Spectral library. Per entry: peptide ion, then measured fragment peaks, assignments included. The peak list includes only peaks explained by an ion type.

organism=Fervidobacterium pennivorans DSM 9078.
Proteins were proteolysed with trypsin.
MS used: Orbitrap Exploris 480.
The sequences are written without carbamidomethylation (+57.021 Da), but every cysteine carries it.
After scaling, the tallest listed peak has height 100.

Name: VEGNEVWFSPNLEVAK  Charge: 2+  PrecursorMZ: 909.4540
(120.081,10) <immonium F>
(129.102,12) <y1-H2O>
(147.112,12) <y1>
(159.092,10) <immonium W>
(172.072,15) <int GN>
(201.123,24) <a2>
(212.102,7) <int PN>
(218.150,17) <y2>
(229.118,31) <b2>
(244.093,12) <int NE>
(283.103,15) <int EGN-H2O>
(286.143,9) <b3>
(301.115,38) <int EGN>
(317.218,10) <y3>
(325.187,8) <int PNL>
(343.163,9) <int NEV>
(383.156,19) <b4-NH3>
(400.181,19) <b4>
(412.218,11) <int SPNL>
(430.157,18) <int EGNE>
(446.261,11) <y4>
(454.231,18) <int PNLE>
(501.231,10) <a5>
(511.215,12) <b5-H2O>
(512.200,25) <b5-NH3>
(529.225,32) <b5>
(553.299,12) <int PNLEV>
(600.296,7) <a6>
(628.300,8) <b6>
(770.444,61) <y7>
(814.380,7) <b7>
(857.474,59) <y8>
(1004.539,78) <y9>
(1190.621,100) <y10>
(1289.685,26) <y11>
Confidence: confident

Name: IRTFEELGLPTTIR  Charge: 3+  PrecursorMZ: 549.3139
(120.081,76) <immonium F>
(175.119,35) <y1>
(294.180,42) <y5²⁺>
(389.252,9) <y3>
(490.304,19) <y4>
(569.346,6) <y5-H2O>
(587.351,100) <y5>
(647.351,9) <b5>
(748.400,8) <a6>
(757.461,25) <y7>
(776.397,32) <b6>
(918.504,12) <a8>
(946.501,63) <b8>
Confidence: confident

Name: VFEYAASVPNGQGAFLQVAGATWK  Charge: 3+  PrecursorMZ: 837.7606
(120.081,25) <immonium F>
(129.102,3) <y1-H2O>
(136.075,3) <immonium Y>
(147.113,3) <y1>
(159.091,2) <immonium W>
(212.103,5) <int PN>
(219.149,9) <a2>
(247.144,7) <b2>
(269.124,3) <int PNG>
(277.118,9) <int FE>
(333.192,4) <y2>
(376.186,5) <b3>
(397.183,4) <int PNGQ>
(434.240,4) <y3>
(511.218,2) <int FEYA>
(562.298,7) <y5>
(587.321,3) <y11-H2O²⁺>
(633.335,11) <y6>
(681.322,2) <b6>
(732.403,8) <y7>
(750.346,3) <b7-H2O>
(814.417,4) <y16-NH3²⁺>
(822.928,4) <y16²⁺>
(823.428,5) <y16²⁺+i>
(843.436,4) <y8-NH3>
(860.462,8) <y8>
(973.547,8) <y9>
(1120.613,7) <y10>
(1173.637,100) <y11-H2O>
(1248.672,6) <y12>
Confidence: confident

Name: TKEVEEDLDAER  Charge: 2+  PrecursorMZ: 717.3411
(175.119,21) <y1>
(212.139,15) <b2-H2O>
(230.150,44) <b2>
(341.185,10) <b3-H2O>
(359.193,30) <b3>
(375.199,30) <y3>
(490.227,8) <y4>
(603.314,22) <y5>
(666.816,13) <y11²⁺>
(847.377,32) <y7>
(958.408,8) <y8-H2O>
(976.421,65) <y8>
(1075.489,67) <y9>
(1186.521,20) <y10-H2O>
(1204.532,100) <y10>
Confidence: confident

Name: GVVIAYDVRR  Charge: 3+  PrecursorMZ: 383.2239
(129.102,100) <a2>
(136.076,31) <immonium Y>
(157.097,15) <b2>
(175.119,30) <y1>
(185.165,21) <int VI-CO>
(213.159,8) <int VI>
(215.647,17) <y3²⁺>
(354.691,5) <y5²⁺>
(390.211,21) <y6²⁺>
(413.259,3) <y3-NH3>
(430.290,4) <y3>
(446.753,32) <y7²⁺>
(496.287,26) <y8²⁺>
(528.291,4) <y4-NH3>
(691.354,4) <y5-NH3>
(708.381,3) <y5>
(762.387,10) <y6-NH3>
(779.413,7) <y6>
Confidence: confident

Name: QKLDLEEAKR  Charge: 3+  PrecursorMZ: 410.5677
(175.119,100) <y1>
(187.630,35) <y3²⁺>
(239.151,19) <b2-H2O>
(240.135,33) <b2-NH3>
(243.145,30) <y4-H2O²⁺>
(303.215,20) <y2>
(307.667,20) <y5-H2O²⁺>
(353.219,14) <b3-NH3>
(373.216,24) <y6²⁺>
(374.253,50) <y3>
(404.565,30) <precursor-H2O³⁺>
(404.895,47) <precursor-NH3³⁺>
(430.727,24) <y7²⁺>
(467.263,25) <b4-H2O>
(468.249,50) <b4-NH3>
(485.282,16) <y4-H2O>
(487.272,18) <y8²⁺>
(503.295,83) <y4>
(581.331,14) <b5-NH3>
(614.330,17) <y5-H2O>
(632.337,56) <y5>
(745.423,19) <y6>
(860.451,24) <y7>
Confidence: confident